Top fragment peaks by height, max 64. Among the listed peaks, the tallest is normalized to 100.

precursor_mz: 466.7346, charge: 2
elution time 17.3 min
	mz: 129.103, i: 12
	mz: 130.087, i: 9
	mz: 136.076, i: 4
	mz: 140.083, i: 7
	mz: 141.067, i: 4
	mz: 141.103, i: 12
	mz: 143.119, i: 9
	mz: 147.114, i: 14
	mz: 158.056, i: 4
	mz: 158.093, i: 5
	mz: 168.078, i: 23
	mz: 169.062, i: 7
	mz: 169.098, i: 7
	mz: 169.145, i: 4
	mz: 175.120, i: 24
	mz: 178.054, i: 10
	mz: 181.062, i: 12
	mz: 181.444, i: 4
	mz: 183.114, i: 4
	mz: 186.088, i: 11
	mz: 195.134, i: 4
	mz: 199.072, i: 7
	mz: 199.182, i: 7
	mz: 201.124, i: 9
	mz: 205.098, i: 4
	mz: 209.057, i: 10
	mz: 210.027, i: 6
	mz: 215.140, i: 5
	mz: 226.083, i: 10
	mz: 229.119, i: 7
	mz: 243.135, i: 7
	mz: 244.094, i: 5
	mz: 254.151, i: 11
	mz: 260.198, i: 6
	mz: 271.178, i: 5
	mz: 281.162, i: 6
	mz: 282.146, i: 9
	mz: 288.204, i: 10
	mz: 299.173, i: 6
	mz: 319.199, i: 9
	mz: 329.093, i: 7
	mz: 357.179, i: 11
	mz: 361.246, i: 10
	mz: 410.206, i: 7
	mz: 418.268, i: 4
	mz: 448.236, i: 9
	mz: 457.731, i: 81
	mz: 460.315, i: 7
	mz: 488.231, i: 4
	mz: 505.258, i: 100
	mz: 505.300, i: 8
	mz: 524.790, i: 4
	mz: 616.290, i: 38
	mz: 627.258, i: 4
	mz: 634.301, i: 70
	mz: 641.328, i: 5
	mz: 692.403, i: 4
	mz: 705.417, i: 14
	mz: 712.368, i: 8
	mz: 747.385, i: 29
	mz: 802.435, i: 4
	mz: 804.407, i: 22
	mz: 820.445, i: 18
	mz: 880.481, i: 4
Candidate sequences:
1) QGLEGC(+57.02)LR, confident
Modified residues: carbamidomethylation on C6; Chemical formula: C37H65N13O13S; Explained intensity: 61%; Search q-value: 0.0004; Source protein: Glutamate--tRNA ligase (gltX, Q1PYI5); Taxon: Kuenenia stuttgartiensis
Marked peaks:
	mz: 129.103, i: 12, label: n/a
	mz: 130.087, i: 9, label: n/a
	mz: 136.076, i: 4, label: n/a
	mz: 140.083, i: 7, label: n/a
	mz: 141.067, i: 4, label: n/a
	mz: 141.103, i: 12, label: n/a
	mz: 143.119, i: 9, label: n/a
	mz: 147.114, i: 14, label: n/a
	mz: 158.056, i: 4, label: n/a
	mz: 158.093, i: 5, label: a2
	mz: 168.078, i: 23, label: b2-H2O
	mz: 169.062, i: 7, label: b2-NH3
	mz: 169.098, i: 7, label: n/a
	mz: 169.145, i: 4, label: n/a
	mz: 175.120, i: 24, label: y1
	mz: 178.054, i: 10, label: n/a
	mz: 181.062, i: 12, label: n/a
	mz: 181.444, i: 4, label: n/a
	mz: 183.114, i: 4, label: n/a
	mz: 186.088, i: 11, label: b2
	mz: 195.134, i: 4, label: n/a
	mz: 199.072, i: 7, label: n/a
	mz: 199.182, i: 7, label: n/a
	mz: 201.124, i: 9, label: n/a
	mz: 205.098, i: 4, label: n/a
	mz: 209.057, i: 10, label: n/a
	mz: 210.027, i: 6, label: n/a
	mz: 215.140, i: 5, label: LE-CO internal
	mz: 226.083, i: 10, label: n/a
	mz: 229.119, i: 7, label: n/a
	mz: 243.135, i: 7, label: LE internal
	mz: 244.094, i: 5, label: n/a
	mz: 254.151, i: 11, label: n/a
	mz: 260.198, i: 6, label: n/a
	mz: 271.178, i: 5, label: a3
	mz: 281.162, i: 6, label: b3-H2O
	mz: 282.146, i: 9, label: b3-NH3
	mz: 288.204, i: 10, label: y2
	mz: 299.173, i: 6, label: b3
	mz: 319.199, i: 9, label: n/a
	mz: 329.093, i: 7, label: n/a
	mz: 357.179, i: 11, label: GLEG internal
	mz: 361.246, i: 10, label: n/a
	mz: 410.206, i: 7, label: b4-H2O
	mz: 418.268, i: 4, label: n/a
	mz: 448.236, i: 9, label: y3
	mz: 457.731, i: 81, label: p-H2O 2+
	mz: 460.315, i: 7, label: n/a
	mz: 488.231, i: 4, label: y4-NH3
	mz: 505.258, i: 100, label: y4
	mz: 505.300, i: 8, label: n/a
	mz: 524.790, i: 4, label: n/a
	mz: 616.290, i: 38, label: y5-H2O
	mz: 627.258, i: 4, label: b6-H2O
	mz: 634.301, i: 70, label: y5
	mz: 641.328, i: 5, label: n/a
	mz: 692.403, i: 4, label: n/a
	mz: 705.417, i: 14, label: n/a
	mz: 712.368, i: 8, label: n/a
	mz: 747.385, i: 29, label: y6
	mz: 802.435, i: 4, label: n/a
	mz: 804.407, i: 22, label: y7
	mz: 820.445, i: 18, label: n/a
	mz: 880.481, i: 4, label: n/a

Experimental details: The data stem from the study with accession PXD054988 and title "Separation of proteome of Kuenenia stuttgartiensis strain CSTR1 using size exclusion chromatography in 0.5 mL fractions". Taxon: Candidatus Kuenenia stuttgartensis. French press lysis, SEC (Superdex 200, 100 mM ammonium bicarbonate), GAPDH internal standard, DTT/IAA, trypsin digestion, C18 desalting, nano-LC-MS/MS on Orbitrap Fusion, 60 min gradient. Recorded for this sample: run type: fraction series; strain: CSTR1; material: cell extract; extract: size exclusion fraction F18 (0.5 mL); fraction: F18. Proteins were subjected to digestion with trypsin. Fragmentation was carried out by HCD, with Orbitrap Fusion as the instrument.